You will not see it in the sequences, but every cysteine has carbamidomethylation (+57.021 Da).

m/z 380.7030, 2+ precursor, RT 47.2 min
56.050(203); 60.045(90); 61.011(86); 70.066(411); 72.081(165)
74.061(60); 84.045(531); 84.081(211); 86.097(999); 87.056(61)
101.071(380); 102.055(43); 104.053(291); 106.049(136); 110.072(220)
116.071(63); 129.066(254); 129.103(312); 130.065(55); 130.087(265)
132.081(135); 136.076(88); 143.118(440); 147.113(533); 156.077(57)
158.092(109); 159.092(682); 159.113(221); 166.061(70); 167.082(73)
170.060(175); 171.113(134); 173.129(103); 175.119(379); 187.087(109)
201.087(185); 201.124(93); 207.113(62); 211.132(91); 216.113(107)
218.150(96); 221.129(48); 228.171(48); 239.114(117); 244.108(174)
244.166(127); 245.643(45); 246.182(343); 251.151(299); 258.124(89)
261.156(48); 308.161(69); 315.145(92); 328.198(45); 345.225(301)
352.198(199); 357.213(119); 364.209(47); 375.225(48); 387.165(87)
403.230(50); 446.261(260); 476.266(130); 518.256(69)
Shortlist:
  AGWAEVK, probability 0.99
Modifications: none; Mass error: -0.1 ppm; Share of listed intensity explained: 38%; Bonds covered: 5 of 6; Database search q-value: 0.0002; Order not fixed by the main ion series: A1-G2
Labelled peaks: 72.081: imm. V; 84.045: imm. E-H2O; 84.081: imm. K-NH3; 101.071: a2; 102.055: imm. E; 129.066: b2; 129.103: y1-H2O; 130.087: y1-NH3; 147.113: y1; 159.092: imm. W; 228.171: y2-H2O; 246.182: y2; 308.161: y5-NH3²⁺; 315.145: b3; 357.213: y3-H2O; 375.225: y3; 387.165: internal WAE; 446.261: y4

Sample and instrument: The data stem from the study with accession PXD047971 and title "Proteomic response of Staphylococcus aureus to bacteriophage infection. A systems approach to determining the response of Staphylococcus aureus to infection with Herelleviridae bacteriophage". The sample was prepared from Staphylococcus aureus. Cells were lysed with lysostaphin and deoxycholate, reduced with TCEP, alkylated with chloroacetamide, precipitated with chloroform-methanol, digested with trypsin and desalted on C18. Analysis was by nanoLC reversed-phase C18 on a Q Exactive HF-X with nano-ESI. The sample: strain: SA191REV (sequence type 239); material: cells; medium: LB. For digestion, trypsin was used.